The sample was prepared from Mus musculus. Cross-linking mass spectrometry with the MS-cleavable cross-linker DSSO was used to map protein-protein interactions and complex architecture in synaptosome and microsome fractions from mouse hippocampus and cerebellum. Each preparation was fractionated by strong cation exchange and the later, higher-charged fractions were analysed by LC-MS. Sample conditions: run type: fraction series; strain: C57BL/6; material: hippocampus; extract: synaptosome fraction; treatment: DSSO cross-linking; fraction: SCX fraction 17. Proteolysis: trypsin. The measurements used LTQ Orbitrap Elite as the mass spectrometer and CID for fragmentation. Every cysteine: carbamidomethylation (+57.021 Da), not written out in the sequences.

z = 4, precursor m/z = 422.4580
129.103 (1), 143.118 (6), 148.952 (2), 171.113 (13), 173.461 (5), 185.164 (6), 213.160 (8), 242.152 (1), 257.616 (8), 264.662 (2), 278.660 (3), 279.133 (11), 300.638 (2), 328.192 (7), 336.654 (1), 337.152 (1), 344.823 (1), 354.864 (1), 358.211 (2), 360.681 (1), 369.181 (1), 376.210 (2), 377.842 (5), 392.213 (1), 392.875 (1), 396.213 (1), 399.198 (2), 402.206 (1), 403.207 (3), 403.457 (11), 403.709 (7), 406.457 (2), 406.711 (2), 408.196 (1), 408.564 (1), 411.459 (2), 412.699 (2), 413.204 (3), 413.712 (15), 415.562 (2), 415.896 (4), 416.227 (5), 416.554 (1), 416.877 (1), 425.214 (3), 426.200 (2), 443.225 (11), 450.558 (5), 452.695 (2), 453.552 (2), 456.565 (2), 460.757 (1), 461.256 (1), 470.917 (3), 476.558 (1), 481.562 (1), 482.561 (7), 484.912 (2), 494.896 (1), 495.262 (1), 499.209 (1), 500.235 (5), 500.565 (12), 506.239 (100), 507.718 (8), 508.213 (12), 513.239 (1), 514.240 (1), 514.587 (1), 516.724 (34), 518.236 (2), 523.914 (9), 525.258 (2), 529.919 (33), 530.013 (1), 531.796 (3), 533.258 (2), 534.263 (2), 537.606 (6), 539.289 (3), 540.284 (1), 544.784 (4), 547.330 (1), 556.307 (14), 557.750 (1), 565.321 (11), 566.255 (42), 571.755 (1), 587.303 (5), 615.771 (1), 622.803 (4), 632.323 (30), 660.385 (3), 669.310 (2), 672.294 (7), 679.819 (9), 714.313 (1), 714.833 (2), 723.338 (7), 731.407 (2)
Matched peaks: y3 +HDK (399.198); y4^2+ +D (257.616); y7^2+ +M[Oxidation]KD (452.695); y8^2+ +Q (516.724); y8^3+ (344.823); y9^2+ +V (566.255); y9^3+ (377.842); y10^2+ +I (622.803); y11^2+ +N (679.819); y11^3+ (453.552); y12^2+ +S (723.338); y12^3+ (482.561); y13^3+ +A (506.239); y14^3+ +A (529.919); b2 +VA (171.113); b3 +A (242.152); b5 +SN (443.225); b6 +I (556.307); b11^2+ (587.303); b14^3+ +DHD (514.240); y1-H2O (129.103); y8-H2O^2+ (507.718); y8-NH3^2+ (508.213); y9-CH4SO^2+ (534.263); y9-NH3^2+ (557.750); y12-NH3^2+ (714.833); b5-H2O (425.214); b5-NH3 (426.200); a2 (143.118); parent-CH4SO^4+ (406.457); internal-IV-CO (185.164); internal-IV (213.160); parent-CH4SO^4+ iso1 (406.711)
Call: VAASNIVQM[Oxidation]KDDHDK [confident, 99%]
PTMs: oxidation on M9 | Theoretical neutral mass: 1685.8043 Da | Precursor error: -0.8 ppm | Intensity explained: 60% | Bond coverage: 11 of 14 | From protein: Proteasome subunit beta type-2 (Psmb2, Q9R1P3) | Organism: Mus musculus | Measured neutral mass: 1685.803 Da | Order not fixed by the main ion series: M9-D11, H13-D14